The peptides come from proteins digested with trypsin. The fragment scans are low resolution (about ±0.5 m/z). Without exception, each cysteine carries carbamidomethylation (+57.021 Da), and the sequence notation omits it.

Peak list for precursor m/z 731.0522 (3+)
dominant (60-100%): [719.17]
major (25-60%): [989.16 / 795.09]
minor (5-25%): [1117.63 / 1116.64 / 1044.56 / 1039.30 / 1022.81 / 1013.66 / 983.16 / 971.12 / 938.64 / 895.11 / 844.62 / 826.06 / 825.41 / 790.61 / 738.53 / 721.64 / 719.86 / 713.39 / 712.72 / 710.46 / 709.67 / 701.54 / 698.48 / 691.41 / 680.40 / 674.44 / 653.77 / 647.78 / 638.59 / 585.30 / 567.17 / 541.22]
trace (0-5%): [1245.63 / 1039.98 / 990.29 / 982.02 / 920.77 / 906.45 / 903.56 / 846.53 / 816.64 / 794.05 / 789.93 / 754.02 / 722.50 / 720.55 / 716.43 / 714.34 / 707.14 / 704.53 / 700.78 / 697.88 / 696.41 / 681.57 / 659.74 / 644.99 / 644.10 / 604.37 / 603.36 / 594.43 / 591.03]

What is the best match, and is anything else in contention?
LTTSTVLGACGFHGDVLTLTK - confident

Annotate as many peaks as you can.
594.43 (y11^2) | 603.36 (b6) | 674.44 (y6 or y12^2) | 709.67 (y13^2) | 716.43 (b7) | 738.53 (y14^2) | 795.09 (y15^2) | 844.62 (y16^2 or b9) | 846.53 (y8) | 895.11 (y17^2) | 938.64 (y18^2) | 989.16 (y19^2)

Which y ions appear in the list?
y8, y11, y13, y14, y15, y17, y18 and y19.

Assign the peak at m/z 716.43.
The ion b7 accounts for m/z 716.43: the first 7 residues (LTTSTVL), charge 1+.

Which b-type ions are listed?
b6 and b7.

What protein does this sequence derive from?
Proteasome subunit beta (A0A8W8L850), residues 63 to 83; it is shared, with other genes numbering 3.